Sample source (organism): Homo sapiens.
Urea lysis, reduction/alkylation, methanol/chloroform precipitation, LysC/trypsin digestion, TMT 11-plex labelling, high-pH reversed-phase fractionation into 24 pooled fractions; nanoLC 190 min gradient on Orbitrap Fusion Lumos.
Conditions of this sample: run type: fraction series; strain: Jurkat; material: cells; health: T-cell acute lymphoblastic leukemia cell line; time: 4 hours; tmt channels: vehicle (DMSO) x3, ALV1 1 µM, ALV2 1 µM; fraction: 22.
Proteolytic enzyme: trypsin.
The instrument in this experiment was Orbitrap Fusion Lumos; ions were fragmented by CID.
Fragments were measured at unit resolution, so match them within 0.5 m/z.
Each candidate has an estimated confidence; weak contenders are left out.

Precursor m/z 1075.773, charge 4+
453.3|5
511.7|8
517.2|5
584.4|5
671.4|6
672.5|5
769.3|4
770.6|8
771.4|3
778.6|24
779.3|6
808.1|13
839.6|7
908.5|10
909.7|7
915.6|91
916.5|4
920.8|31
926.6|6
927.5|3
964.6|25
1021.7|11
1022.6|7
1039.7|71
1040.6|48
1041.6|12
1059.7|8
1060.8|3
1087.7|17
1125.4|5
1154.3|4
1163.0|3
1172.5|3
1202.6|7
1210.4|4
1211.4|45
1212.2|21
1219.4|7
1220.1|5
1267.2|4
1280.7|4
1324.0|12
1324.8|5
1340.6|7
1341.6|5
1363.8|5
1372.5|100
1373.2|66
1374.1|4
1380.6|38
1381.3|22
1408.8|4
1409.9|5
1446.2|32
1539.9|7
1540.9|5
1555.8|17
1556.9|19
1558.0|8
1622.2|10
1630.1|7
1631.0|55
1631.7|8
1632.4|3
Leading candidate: [+229.1629]-SGPISPASIPGSQM[+15.9949]PPQPPGSQSESSSHPALSQSPMPQER at M+2
Est. probability: 0.65
Alternative assignments: [+229.1629]-SGPISPASIPGSQM[+15.9949]PPQPPGSQ[+0.9840]SESSSHPALSQSPMPQER at M+1, probability 0.15; something else, probability 0.20
Fragment assignments (first sequence):
y12 1340.6
y23++ 1211.4
y23+++ 808.1
y26++ 1372.5
y26+++ 915.6
y27+++ 964.6
b4 584.4
b5 671.4
b7 839.6
b8 926.6
b9 1039.7
b13 1408.8
b14 1555.8
b14++ 778.6
b3-H2O 453.3
b8-H2O 908.5
b9-H2O 1021.7
y25++ or b25++ 1324.0
b8-H2O isotope 909.7
b8 isotope 927.5
b9-H2O isotope 1022.6
b9 isotope 1040.6
y12 isotope 1341.6
b14 isotope 1556.9